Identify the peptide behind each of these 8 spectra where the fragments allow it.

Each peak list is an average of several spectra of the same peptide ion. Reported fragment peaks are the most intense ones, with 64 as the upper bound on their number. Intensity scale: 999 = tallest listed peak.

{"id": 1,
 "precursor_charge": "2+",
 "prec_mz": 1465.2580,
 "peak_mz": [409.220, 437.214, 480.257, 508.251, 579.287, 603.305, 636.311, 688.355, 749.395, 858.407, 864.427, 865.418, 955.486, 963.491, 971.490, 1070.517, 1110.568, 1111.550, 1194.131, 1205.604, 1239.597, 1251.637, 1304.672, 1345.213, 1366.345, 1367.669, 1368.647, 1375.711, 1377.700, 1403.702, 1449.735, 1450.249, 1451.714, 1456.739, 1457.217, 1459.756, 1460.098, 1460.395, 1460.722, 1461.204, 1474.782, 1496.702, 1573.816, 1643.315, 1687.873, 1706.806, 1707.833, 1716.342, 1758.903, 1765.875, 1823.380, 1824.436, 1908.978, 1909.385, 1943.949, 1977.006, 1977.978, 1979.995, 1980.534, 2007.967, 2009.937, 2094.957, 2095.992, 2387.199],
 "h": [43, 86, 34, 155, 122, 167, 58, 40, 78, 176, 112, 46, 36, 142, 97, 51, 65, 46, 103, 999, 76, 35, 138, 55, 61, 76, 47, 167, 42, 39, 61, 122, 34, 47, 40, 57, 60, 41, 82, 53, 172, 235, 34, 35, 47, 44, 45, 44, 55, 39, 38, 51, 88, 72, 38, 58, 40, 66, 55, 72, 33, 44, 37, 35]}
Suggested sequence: PLSVDSPLLSM[Oxidation]AN[Deamidated]VVALPHIGSATHETR, about even
Fragment annotation:
mz,ion
858.407,y8
971.490,y9
1205.604,y11
1456.739,prec-NH3++
1457.217,prec-NH3++ iso1
1707.833,b17-NH3
2007.967,y19

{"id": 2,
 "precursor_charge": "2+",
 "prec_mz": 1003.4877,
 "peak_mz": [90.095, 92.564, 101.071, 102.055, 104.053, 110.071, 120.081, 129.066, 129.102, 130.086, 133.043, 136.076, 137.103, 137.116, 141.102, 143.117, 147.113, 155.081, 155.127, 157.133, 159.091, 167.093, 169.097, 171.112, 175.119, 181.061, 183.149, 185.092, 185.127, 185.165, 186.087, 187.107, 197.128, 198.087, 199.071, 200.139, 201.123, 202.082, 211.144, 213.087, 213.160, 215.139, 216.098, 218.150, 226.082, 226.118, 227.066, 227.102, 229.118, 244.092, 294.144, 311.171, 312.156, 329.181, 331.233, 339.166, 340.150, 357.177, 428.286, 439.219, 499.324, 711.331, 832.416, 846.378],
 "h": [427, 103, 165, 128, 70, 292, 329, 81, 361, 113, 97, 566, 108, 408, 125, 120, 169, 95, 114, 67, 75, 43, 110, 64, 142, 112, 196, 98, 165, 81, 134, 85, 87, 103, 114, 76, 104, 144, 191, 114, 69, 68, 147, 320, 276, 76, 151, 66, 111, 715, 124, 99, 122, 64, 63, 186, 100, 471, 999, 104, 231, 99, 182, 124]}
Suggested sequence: QDIVSNASC[Carbamidomethyl]TTNCLAPLAK, highly likely
From protein: Glyceraldehyde-3-phosphate dehydrogenase A (gapA, P0A9B2)
Fragment annotation:
mz,ion
101.071,a1
129.102,y1-H2O
130.086,y1-NH3
133.043,imm(C(cam))
141.102,int(AP-CO)
147.113,y1
157.133,int(LA-CO)
169.097,int(AP)
183.149,int(PL-CO)
185.127,int(LA)
185.165,int(IV-CO)
186.087,int(NA)
187.107,int(VS)
200.139,y2-H2O
201.123,y2-NH3
202.082,int(SN)
211.144,int(PL)
213.160,int(IV)
216.098,a2
218.150,y2
226.082,b2-H2O
227.066,b2-NH3
229.118,int(DI)
244.092,b2
329.181,a3
331.233,y3
339.166,b3-H2O
340.150,b3-NH3
357.177,b3
428.286,y4
439.219,b4-NH3
499.324,y5
711.331,b7-NH3

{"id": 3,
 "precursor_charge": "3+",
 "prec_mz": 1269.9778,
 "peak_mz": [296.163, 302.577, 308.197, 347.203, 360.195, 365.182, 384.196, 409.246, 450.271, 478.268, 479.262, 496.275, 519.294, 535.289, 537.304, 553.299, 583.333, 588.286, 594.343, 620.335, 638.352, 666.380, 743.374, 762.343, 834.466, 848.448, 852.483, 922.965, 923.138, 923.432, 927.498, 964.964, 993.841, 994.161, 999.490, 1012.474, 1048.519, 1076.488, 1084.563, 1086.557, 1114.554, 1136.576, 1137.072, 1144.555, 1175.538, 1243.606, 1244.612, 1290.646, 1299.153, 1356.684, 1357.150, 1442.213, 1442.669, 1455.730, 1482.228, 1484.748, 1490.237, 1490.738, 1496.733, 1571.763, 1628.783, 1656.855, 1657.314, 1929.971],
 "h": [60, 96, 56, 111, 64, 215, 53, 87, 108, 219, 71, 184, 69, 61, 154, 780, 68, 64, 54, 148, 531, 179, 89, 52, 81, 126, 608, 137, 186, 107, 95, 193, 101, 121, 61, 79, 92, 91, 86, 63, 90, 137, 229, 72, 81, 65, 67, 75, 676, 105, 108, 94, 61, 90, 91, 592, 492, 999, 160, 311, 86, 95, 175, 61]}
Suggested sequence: Q[Gln->pyro-Glu]IASLGIYPAVDPLDSTSRQLDPLVVGQEHYDTAR, highly likely
From protein: ATP synthase subunit beta (atpD, P0ABB4)
Fragment annotation:
mz,ion
296.163,b3
347.203,y3
365.182,b4-H2O
478.268,b5-H2O
479.262,b5-NH3
496.275,b5
535.289,b6-H2O
553.299,b6
588.286,y10++
666.380,b7
762.343,y6
848.448,y15-NH3++
1048.519,b20++
1076.488,y9
1084.563,y19-NH3++
1136.576,y20++
1137.072,y20++ iso1
1175.538,y10
1290.646,b13-H2O
1299.153,y23++
1356.684,y24++
1484.748,y13
1490.237,y27++
1490.738,y27++ iso1
1571.763,y28++
1656.855,y30++

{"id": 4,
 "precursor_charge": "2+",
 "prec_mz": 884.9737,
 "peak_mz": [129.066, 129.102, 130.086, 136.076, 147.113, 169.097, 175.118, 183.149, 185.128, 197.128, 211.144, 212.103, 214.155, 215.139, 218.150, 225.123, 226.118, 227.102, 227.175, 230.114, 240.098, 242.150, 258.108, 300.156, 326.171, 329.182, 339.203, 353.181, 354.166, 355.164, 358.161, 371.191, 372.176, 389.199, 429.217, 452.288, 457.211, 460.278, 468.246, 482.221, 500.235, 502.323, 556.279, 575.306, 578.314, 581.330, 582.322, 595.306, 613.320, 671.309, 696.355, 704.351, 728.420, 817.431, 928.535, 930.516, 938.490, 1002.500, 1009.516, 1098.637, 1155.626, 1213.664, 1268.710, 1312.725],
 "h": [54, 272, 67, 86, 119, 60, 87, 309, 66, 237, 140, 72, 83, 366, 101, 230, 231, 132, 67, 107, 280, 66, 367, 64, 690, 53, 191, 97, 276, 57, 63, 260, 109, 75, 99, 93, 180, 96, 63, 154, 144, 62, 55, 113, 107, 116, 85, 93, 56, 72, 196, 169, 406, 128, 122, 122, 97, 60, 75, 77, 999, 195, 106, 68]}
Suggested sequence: PLDMVDGISLPELLEK, almost certain
From protein: Valine--tRNA ligase (valS, P07118)
Fragment annotation:
mz,ion
129.102,y1-H2O
130.086,y1-NH3
147.113,y1
183.149,a2
211.144,b2
326.171,b3
429.217,a4
457.211,b4
502.323,y4
556.279,b5
671.309,b6
728.420,y6
928.535,y8
1098.637,y10
1213.664,y11
1312.725,y12

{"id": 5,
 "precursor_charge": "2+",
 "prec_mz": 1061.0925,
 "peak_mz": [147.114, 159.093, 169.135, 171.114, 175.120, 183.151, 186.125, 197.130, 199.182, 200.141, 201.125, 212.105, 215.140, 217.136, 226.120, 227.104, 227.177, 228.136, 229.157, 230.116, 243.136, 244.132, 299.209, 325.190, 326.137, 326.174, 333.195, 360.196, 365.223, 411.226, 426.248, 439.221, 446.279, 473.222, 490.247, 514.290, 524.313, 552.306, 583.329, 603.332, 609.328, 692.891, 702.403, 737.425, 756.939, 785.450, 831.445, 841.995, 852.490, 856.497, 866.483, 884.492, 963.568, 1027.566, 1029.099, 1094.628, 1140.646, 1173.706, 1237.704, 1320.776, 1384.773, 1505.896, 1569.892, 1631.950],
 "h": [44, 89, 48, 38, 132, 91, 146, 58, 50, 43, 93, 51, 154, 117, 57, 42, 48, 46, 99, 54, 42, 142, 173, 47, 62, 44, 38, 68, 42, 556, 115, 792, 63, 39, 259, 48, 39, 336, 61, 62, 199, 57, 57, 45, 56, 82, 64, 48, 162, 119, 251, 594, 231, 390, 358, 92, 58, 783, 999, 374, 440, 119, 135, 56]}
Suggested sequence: Q[Gln->pyro-Glu]VDILGKFPLPVEVIPM[Oxidation]AR, almost certain
From protein: Ribose-5-phosphate isomerase A (rpiA, P0A7Z0)
Fragment annotation:
mz,ion
169.135,int(PV-CO)
171.114,int(LG)
175.120,y1
186.125,int(GK)
197.130,int(PV)
199.182,int(IL-CO)
227.177,int(IL)
299.209,int(LGK)
326.137,b3
326.174,int(PVE)
333.195,int(GKF)
411.226,a4
426.248,y4-CH4SO
439.221,b4
446.279,int(LGKF)
473.222,y4-NH3
490.247,y4
514.290,y9++
524.313,a5
552.306,b5
603.332,y5
609.328,b6
692.891,y12++
702.403,y6
737.425,b7
756.939,y13++
785.450,y14++
831.445,y7
841.995,y15++
856.497,b16-NH3++
866.483,b8-H2O
884.492,b8
963.568,y9-CH4SO
1027.566,y9
1029.099,prec-CH4SO++
1094.628,b10
1140.646,y10
1173.706,y11-CH4SO
1237.704,y11
1320.776,y12-CH4SO
1384.773,y12
1505.896,y14-CH4SO
1569.892,y14
1631.950,b15

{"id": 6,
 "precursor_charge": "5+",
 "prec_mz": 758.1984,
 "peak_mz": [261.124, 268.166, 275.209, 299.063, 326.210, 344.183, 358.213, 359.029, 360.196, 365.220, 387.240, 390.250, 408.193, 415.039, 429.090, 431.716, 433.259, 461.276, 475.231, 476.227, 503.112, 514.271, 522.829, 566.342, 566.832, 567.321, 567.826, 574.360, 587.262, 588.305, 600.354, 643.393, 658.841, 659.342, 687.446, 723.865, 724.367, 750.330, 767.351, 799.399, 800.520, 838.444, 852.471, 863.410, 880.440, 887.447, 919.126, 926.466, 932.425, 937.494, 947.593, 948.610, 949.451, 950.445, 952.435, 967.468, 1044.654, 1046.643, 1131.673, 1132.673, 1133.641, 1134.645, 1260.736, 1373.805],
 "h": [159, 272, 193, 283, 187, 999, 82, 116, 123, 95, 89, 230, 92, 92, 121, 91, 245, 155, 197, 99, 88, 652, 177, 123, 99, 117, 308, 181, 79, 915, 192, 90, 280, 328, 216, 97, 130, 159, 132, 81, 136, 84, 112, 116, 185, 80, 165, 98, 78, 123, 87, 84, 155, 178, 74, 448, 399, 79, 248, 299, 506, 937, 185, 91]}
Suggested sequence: QFDRGYLSPYFIN[Deamidated]KPETGAVELESPFILLADKK, highly likely
From protein: Chaperonin GroEL (groEL, P0A6F5)
Fragment annotation:
mz,ion
275.209,y2
358.213,int(PFI)
408.193,int(PYF)
431.716,b7-H2O++
461.276,y4
475.231,b8-H2O++
476.227,int(FDRG)
522.829,y9++
566.342,y10++
574.360,y5
587.262,b5-NH3
687.446,y6
750.330,b6-NH3
767.351,b6
800.520,y7
863.410,b7-NH3
880.440,b7
947.593,y8
948.610,y8 iso1
949.451,b8-H2O
950.445,b8-NH3
967.468,b8
1044.654,y9
1131.673,y10
1132.673,y10 iso1
1260.736,y11
1373.805,y12

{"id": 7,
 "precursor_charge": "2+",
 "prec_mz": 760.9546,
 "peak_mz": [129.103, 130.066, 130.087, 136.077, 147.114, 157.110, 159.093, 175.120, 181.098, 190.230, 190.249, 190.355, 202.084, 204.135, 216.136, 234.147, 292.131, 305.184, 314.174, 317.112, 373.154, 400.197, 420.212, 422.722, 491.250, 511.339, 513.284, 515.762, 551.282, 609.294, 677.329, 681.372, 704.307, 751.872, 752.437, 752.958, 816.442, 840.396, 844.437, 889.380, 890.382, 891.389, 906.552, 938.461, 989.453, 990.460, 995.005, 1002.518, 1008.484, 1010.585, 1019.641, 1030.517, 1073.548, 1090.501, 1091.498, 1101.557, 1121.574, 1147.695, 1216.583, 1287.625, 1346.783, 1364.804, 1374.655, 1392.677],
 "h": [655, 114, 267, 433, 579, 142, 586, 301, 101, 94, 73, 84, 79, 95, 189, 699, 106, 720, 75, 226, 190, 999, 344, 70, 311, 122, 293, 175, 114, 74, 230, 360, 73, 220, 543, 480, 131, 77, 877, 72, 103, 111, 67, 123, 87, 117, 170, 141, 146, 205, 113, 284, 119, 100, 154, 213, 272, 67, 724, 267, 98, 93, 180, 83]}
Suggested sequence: RAAVLPANLIQAQR, highly likely
From protein: 6-phosphogluconate dehydrogenase, decarboxylating (gnd, P00350)
Fragment annotation:
mz,ion
157.110,y1-H2O
175.120,y1
511.339,b5
752.437,prec-NH3++
906.552,b9
1010.585,y9
1019.641,b10
1147.695,b11
1346.783,b13
1364.804,y13

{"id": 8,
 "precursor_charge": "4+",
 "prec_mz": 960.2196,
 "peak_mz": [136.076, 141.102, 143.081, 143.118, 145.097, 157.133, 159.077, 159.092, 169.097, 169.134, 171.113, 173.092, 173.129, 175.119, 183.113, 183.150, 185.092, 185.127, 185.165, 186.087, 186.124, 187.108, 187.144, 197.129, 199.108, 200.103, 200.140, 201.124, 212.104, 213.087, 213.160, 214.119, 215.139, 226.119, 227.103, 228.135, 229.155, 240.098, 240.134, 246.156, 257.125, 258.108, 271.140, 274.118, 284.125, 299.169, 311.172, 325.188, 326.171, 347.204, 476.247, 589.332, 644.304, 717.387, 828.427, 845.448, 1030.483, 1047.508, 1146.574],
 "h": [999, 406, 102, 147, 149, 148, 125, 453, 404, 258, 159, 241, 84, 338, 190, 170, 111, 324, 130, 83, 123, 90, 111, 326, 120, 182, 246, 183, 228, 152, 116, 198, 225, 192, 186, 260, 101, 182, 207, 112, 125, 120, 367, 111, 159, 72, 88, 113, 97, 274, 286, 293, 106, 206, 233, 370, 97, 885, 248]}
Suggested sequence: Q[Gln->pyro-Glu]KEQFSDGVGYSWIDTLKEVAAQQVSDQQLETAR, highly likely
From protein: Asparagine synthetase B [glutamine-hydrolyzing] (asnB, P22106)
Fragment annotation:
mz,ion
136.076,imm(Y)
143.081,int(AA)
143.118,int(VA-CO)
145.097,int(TA-CO)
159.092,imm(W)
169.097,int(VS-H2O)
171.113,int(VA)
173.092,int(TA)
175.119,y1
185.092,b3++
187.108,int(VS)
187.144,int(TL-CO)
197.129,int(TL-H2O)
200.103,int(AQ)
200.140,int(QV-CO)
214.119,int(GVG)
215.139,int(TL)
228.135,int(QV)
240.098,int(EQ-H2O)
240.134,b2
246.156,y2
257.125,int(QQ)
258.108,int(EQ)
271.140,int(AAQ)
274.118,int(SW)
347.204,y3
476.247,y4
589.332,y5
644.304,b5
717.387,y6
828.427,y7-NH3
845.448,y7
1030.483,y9-NH3
1047.508,y9
1146.574,y10

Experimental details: This one is from Escherichia coli. Fragmentation = HCD.